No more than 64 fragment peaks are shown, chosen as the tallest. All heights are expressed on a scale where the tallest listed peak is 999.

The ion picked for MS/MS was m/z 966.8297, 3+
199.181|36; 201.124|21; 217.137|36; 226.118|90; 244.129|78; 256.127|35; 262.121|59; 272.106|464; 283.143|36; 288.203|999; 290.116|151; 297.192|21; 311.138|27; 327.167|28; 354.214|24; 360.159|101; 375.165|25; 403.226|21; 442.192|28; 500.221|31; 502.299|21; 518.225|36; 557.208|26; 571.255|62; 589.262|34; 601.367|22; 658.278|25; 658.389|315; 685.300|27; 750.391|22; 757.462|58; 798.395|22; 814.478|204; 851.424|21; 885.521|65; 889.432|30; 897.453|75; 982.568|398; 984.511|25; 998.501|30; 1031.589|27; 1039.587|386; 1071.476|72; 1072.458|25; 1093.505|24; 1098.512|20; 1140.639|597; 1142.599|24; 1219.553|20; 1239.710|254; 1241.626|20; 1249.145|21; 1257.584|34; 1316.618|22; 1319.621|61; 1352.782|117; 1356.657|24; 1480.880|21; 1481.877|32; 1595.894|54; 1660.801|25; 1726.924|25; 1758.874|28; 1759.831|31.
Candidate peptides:
1) GTMLDASSVFYMDKLVTGPAGVGVVDIR - 0.99
Mods: none; Molecular formula: C128H208N32O40S2; Calculated mass: 2897.4667 Da; Precursor error: +0.2 ppm; Matched intensity: 85%; Cleavages seen: 19 of 27; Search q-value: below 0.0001; Observed mass: 2897.467 Da; Order not fixed by the main ion series: G1-M3, L4-D5, S7-Y11, I27-R28
What each peak is: y2 = 288.203 | y3 = 403.226 | y4 = 502.299 | y5 = 601.367 | y6 = 658.389 | y7 = 757.462 | y8 = 814.478 | y9 = 885.521 | y10 = 982.568 | y11 = 1039.587 | y12 = 1140.639 | y13 = 1239.710 | y14 = 1352.782 | y15 = 1480.880 | y16 = 1595.894 | y17 = 1726.924 | b3 = 290.116 | b5 = 518.225 | b6 = 589.262 | b16 = 1758.874 | b3-H2O = 272.106 | b5-H2O = 500.221 | b6-H2O = 571.255 | b7-H2O = 658.278 | b19-H2O(2+) = 998.501 | a3 = 262.121 | int VT = 201.124 | int GPA = 226.118 | int DK = 244.129 | int TGP = 256.127 | int FY-CO = 283.143 | int FY = 311.138 | int TGPA = 327.167 | int MLD = 360.159 | int FYMD = 557.208 | y15 iso1 = 1481.877

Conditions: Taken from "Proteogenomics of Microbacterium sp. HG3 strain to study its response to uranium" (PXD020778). organism=Microbacterium sp. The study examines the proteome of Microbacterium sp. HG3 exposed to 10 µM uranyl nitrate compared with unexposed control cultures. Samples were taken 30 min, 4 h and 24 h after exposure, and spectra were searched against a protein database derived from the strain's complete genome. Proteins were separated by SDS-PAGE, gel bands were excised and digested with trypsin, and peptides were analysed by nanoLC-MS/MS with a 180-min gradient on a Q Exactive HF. Sample details: strain: HG3. Cleaved with trypsin. Note that the instrument was Q Exactive HF.